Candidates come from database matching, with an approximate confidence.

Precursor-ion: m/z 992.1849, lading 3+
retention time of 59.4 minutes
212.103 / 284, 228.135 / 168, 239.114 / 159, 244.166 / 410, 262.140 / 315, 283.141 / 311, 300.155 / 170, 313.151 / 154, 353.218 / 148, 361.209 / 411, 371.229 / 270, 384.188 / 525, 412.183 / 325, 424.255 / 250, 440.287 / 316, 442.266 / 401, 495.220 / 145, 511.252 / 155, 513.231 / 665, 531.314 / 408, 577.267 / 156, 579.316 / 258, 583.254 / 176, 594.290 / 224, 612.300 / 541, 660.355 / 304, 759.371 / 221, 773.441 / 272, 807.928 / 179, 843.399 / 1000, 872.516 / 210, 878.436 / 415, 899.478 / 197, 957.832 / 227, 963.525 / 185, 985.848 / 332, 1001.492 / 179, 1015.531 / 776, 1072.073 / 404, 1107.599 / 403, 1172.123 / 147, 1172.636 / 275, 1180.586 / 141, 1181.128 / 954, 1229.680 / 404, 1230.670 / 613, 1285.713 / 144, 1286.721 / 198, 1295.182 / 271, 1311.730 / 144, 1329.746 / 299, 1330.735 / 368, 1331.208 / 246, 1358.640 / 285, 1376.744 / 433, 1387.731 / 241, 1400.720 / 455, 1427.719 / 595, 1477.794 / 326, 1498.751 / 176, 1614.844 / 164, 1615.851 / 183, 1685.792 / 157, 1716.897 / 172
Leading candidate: VANATKIALYETPTGWKFFGNLMDASK isolated at M+1 (confidence 50%); NLSSLC[+57.0215]QSVKLLETSIPLRESPQMSR isolated at M+1 (confidence 15%); anything else (confidence 35%)
More than one peptide fits the precursor and some of the fragments.
Precursor neutral mass: 2973.533 Da (M+1 peak)
Marked peaks, assuming the first:
b11-NH3^2: 579.32
prec-H2O^3: 985.85
b16: 1716.90

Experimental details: Digested with trypsin. MS/MS on Q Exactive, fragmentation by HCD.